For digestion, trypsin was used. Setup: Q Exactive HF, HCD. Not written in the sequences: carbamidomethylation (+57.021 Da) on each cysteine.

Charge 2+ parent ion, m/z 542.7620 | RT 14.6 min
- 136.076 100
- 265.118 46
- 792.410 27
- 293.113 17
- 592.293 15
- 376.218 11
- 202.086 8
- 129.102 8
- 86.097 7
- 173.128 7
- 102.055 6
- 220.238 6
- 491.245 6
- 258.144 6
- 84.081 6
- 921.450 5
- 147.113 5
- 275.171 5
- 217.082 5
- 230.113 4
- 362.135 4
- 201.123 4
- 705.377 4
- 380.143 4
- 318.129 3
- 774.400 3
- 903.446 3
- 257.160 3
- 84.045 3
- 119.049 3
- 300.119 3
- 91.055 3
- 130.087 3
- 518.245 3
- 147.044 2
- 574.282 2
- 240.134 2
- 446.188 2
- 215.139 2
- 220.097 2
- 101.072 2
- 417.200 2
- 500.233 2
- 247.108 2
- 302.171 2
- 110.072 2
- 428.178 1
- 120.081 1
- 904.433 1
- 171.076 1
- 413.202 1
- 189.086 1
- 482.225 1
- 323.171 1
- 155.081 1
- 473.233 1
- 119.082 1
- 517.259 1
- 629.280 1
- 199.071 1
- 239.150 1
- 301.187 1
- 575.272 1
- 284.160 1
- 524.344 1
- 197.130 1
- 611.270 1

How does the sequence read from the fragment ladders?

The neutral mass of the precursor (m/z 542.7620, 2+) is 1083.509 Da.

Start at 19.018 (water plus a proton) and follow the y series from the C-terminus:
y1 147.113: +128.095 = K
y2 275.171: +128.058 = Q
y3 376.218: +101.047 = T
y4 491.245: +115.027 = D
y5 592.293: +101.048 = T
y6 705.377: +113.084 = L/I
y7 792.410: +87.033 = S
y8 921.450: +129.040 = E
Gap between the last y ion and the whole peptide (MH+): 163.07 = Y

In the b series, reading runs from the N-terminus and begins at a proton (1.007):
b2 293.113: +292.106 = a gap that may be E + Y (this step gives no order)
b3 380.143: +87.030 = S

matched_peptide = YESITDTQK; calculated_mass = 1083.508 Da. The mass differences alone cannot distinguish L from I.

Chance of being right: 99%
Fragment matches:
147.11  y1+
275.17  y2+
376.22  y3+
491.25  y4+
592.29  y5+
705.38  y6+
792.41  y7+
921.45  y8+
293.11  b2+
380.14  b3+
129.10  y1-H2O+
130.09  y1-NH3+
257.16  y2-H2O+
258.14  y2-NH3+
473.23  y4-H2O+
574.28  y5-H2O+
774.40  y7-H2O+
903.45  y8-H2O+
362.14  b3-H2O+
265.12  a2+
173.13  int. SI-CO
189.09  int. ES-CO
197.13  int. IT-H2O
199.07  int. ES-H2O
201.12  int. SI
215.14  int. IT
217.08  int. ES
230.11  int. TQ
284.16  int. SIT-H2O
300.12  int. TDT-H2O
302.17  int. SIT
318.13  int. TDT
417.20  int. SITD
446.19  int. TDTQ
84.05  E-H2O immonium
84.08  K-NH3 immonium
86.10  L/I immonium
101.07  Q immonium
102.06  E immonium
136.08  Y immonium